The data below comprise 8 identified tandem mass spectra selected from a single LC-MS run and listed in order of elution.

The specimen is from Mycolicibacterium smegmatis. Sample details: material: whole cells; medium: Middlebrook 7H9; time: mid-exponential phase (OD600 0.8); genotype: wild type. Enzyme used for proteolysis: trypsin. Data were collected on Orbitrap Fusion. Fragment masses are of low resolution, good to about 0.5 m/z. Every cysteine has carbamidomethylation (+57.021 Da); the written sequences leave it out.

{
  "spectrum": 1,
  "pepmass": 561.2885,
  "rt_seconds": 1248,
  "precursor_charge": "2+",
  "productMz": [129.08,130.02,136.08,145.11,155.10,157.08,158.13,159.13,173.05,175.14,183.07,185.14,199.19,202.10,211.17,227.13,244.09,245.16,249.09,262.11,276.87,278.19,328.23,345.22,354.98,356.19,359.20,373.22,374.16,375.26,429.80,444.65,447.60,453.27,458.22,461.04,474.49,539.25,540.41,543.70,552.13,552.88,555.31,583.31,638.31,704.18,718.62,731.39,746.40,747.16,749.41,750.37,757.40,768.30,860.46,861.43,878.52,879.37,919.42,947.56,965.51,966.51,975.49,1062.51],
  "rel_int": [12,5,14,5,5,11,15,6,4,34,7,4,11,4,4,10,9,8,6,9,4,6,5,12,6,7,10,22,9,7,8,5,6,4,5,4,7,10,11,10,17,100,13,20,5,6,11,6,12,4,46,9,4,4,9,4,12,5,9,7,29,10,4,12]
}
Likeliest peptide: RSGVSEPFSR, good, 90%
Mods: none
Elemental formula: C47H76N16O16
Bonds covered: 4 of 9
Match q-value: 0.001
Peak identities: 129.08 a1, 157.08 y1-H2O, 158.13 y1-NH3, 175.14 y1, 227.13 b2-NH3, 244.09 b2, 262.11 y2, 552.13 parent-H2O^2+, 860.46 b8, 878.52 y8, 879.37 y8 M+1, 965.51 y9, 966.51 y9 M+1

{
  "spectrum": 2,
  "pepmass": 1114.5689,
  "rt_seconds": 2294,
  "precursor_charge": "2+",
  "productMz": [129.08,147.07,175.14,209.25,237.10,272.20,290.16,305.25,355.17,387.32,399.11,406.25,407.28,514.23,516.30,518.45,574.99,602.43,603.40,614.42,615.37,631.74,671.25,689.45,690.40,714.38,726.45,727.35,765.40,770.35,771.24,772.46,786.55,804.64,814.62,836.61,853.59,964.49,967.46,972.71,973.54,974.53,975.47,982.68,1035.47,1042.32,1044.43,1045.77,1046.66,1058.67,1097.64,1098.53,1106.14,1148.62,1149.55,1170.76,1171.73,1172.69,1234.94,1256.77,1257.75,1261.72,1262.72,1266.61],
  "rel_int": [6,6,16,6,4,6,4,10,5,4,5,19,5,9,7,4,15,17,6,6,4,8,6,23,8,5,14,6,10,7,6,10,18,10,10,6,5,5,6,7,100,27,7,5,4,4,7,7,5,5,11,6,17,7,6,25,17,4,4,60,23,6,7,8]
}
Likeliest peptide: HVAERGDQAALIYDSPVTGTK, firm, 99%
Mods: none
Elemental formula: C96H154N28O33
Bonds covered: 12 of 20
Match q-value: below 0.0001
Peak identities: 129.08 y1-H2O, 147.07 y1, 209.25 a2, 237.10 b2, 290.16 b3-H2O, 305.25 y3, 406.25 y4, 407.28 y4 M+1, 574.99 b11^2+, 602.43 y6, 603.40 y6 M+1, 689.45 y7, 690.40 y7 M+1, 765.40 b7, 786.55 y8-H2O, 804.64 y8, 964.49 b9, 967.46 y9, 1035.47 b10, 1148.62 b11, 1149.55 b11 M+1, 1261.72 b12

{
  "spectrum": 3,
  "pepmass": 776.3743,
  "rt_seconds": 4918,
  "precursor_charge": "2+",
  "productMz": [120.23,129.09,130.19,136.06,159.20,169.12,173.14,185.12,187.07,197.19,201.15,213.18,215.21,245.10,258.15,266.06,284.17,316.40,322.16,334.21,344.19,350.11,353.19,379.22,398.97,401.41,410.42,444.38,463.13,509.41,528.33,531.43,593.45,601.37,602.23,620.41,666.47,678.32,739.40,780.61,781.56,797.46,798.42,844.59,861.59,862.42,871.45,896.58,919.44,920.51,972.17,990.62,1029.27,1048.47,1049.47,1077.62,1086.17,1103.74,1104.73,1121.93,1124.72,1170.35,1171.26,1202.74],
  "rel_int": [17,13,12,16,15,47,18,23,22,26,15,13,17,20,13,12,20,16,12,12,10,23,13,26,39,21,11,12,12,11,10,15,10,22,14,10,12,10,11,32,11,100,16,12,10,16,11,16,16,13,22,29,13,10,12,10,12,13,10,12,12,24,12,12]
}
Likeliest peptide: YWVIEMHVDGFR, firm, 99%
Mods: none
Elemental formula: C73H102N18O18S
Bonds covered: 5 of 11
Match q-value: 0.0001
Peak identities: 120.23 immonium F, 159.20 immonium W, 322.16 y2 or a2, 350.11 b2, 379.22 y3, 593.45 y5, 861.59 y7, 990.62 y8, 1202.74 y10

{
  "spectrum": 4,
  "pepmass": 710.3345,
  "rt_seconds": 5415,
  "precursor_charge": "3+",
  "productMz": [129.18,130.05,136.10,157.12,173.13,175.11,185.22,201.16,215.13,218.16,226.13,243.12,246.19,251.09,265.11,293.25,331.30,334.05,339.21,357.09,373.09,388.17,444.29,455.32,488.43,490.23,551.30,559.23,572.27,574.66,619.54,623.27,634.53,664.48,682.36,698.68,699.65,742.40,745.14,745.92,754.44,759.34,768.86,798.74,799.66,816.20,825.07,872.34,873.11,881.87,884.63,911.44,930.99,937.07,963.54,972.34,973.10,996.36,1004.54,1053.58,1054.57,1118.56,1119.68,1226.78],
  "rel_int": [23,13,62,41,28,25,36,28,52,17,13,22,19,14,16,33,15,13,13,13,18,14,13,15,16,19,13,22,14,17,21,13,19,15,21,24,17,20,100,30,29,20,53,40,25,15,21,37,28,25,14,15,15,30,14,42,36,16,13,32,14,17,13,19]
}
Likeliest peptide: MDSGVETGSVIGGQFDSMLAK, good, 90%
Mods: none
Elemental formula: C89H145N23O33S2
Bonds covered: 8 of 20
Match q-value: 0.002
Peak identities: 129.18 y1-H2O, 201.16 y2-NH3, 218.16 y2, 331.30 y3, 334.05 b3, 373.09 b4-H2O, 444.29 y4-H2O, 490.23 b5, 664.48 y6, 759.34 b8-H2O, 963.54 b10, 996.36 y9, 1053.58 y10, 1054.57 y10 M+1

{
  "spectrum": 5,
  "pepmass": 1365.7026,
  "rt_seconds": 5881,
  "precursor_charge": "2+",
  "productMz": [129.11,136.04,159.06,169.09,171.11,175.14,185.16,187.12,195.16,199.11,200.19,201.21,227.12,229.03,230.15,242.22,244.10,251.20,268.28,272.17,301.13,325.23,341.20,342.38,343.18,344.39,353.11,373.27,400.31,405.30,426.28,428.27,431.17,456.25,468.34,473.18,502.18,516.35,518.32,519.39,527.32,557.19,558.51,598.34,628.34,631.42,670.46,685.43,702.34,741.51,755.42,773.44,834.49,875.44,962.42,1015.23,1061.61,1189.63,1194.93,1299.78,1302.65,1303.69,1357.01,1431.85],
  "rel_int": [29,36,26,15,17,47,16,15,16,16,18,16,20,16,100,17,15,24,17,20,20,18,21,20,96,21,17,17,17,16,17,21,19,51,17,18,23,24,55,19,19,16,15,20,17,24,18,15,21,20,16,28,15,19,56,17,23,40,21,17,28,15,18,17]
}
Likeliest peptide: TQLLMDAVADKLEIQVSQNDLTER, firm, 99%
Mods: none
Elemental formula: C115H196N32O42S
Bonds covered: 14 of 23
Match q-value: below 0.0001
Peak identities: 175.14 y1, 230.15 b2, 325.23 b3-H2O, 343.18 b3, 405.30 y3, 428.27 a4, 456.25 b4, 518.32 y4, 519.39 y4 M+1, 685.43 b6-NH3, 702.34 b6, 755.42 b7-H2O, 773.44 b7, 875.44 y7, 962.42 y8, 1015.23 y18^2+, 1061.61 y9, 1189.63 y10, 1299.78 b12, 1302.65 y11, 1303.69 y11 M+1, 1357.01 parent-H2O^2+, 1431.85 y12

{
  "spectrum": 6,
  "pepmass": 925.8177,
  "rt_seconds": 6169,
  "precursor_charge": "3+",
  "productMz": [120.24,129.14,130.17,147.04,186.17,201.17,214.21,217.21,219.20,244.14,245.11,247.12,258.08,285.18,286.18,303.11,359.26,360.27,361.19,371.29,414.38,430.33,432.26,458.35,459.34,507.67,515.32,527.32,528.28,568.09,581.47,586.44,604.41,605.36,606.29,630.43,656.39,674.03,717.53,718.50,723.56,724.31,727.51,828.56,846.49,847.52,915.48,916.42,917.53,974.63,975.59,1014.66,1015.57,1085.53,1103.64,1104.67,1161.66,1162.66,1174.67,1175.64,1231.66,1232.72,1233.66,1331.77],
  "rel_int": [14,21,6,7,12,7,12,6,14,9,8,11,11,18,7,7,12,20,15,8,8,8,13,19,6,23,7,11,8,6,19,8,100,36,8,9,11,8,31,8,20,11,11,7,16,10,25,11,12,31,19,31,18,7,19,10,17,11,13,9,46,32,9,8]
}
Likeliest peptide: VADKIEAGMVFVNAVGAEGAELPFGGVK, firm, 99%
Mods: none
Elemental formula: C125H199N31O38S
Bonds covered: 18 of 27
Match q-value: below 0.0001
Peak identities: 120.24 immonium F, 129.14 y1-H2O, 147.04 y1, 285.18 y3-H2O, 359.26 y7^2+, 360.27 y4, 414.38 b4, 458.35 b9^2+, 527.32 b5, 581.47 b11^2+, 586.44 y6-H2O, 604.41 y6, 605.36 y6 M+1, 656.39 b6, 717.53 y7, 718.50 y7 M+1, 723.56 b14^2+, 727.51 b7, 846.49 y8, 847.52 y8 M+1, 915.48 b9, 916.42 b9 M+1, 917.53 y9, 974.63 y10, 975.59 y10 M+1, 1014.66 b10, 1015.57 b10 M+1, 1085.53 y11-H2O, 1103.64 y11, 1104.67 y11 M+1, 1161.66 b11, 1162.66 b11 M+1, 1174.67 y12, 1175.64 y12 M+1, 1231.66 y13, 1232.72 y13 M+1

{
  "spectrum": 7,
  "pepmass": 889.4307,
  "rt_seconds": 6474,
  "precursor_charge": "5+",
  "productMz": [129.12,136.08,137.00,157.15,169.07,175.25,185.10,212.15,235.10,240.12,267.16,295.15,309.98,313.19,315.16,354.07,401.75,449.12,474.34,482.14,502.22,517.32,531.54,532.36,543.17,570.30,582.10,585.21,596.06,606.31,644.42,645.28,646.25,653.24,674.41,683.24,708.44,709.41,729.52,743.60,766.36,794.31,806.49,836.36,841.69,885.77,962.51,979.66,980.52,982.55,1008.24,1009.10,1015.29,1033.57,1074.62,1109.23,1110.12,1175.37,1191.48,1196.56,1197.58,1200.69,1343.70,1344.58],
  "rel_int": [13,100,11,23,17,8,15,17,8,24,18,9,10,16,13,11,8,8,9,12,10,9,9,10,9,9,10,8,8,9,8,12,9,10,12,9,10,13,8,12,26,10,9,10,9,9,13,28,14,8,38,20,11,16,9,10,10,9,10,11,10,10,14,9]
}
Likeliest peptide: ALQWALIEHILGANPAAYMYAMGPGMSEIFYNNGTDEQKK, good, 90%
Mods: none
Elemental formula: C200H300N50O59S3
Bonds covered: 11 of 39
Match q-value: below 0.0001
Peak identities: 129.12 y1-H2O, 136.08 immonium Y, 157.15 a2, 185.10 b2, 295.15 b3-H2O, 313.19 b3, 517.32 y9^2+, 532.36 y4, 570.30 b5, 794.31 y21^3+, 979.66 y17^2+, 1008.24 y18^2+, 1033.57 y9, 1109.23 y20^2+, 1196.56 y10, 1343.70 y11, 1344.58 y11 M+1

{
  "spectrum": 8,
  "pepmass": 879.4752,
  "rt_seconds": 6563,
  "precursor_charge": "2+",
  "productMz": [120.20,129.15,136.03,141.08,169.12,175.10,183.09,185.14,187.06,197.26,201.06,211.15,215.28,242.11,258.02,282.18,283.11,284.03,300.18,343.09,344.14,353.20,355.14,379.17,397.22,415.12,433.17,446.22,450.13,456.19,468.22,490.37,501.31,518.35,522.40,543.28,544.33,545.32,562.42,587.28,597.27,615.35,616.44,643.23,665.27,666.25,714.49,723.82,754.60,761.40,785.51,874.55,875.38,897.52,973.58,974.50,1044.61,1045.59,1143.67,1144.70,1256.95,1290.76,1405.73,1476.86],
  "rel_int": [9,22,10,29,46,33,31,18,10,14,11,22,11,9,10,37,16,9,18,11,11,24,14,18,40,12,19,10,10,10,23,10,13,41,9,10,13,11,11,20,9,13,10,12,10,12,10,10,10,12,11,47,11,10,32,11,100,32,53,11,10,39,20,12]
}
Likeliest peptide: APLADFVAVLQDTLER, firm, 99%
Mods: none
Elemental formula: C79H128N20O25
Bonds covered: 11 of 15
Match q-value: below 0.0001
Peak identities: 120.20 immonium F, 141.08 a2, 169.12 b2, 175.10 y1, 282.18 b3, 353.20 b4, 468.22 b5, 501.31 y4-NH3, 518.35 y4, 587.28 a6, 597.27 b6-H2O, 615.35 b6, 714.49 b7, 761.40 y6, 785.51 b8, 874.55 y7, 875.38 y7 M+1, 973.58 y8, 974.50 y8 M+1, 1044.61 y9, 1045.59 y9 M+1, 1143.67 y10, 1144.70 y10 M+1, 1290.76 y11, 1405.73 y12, 1476.86 y13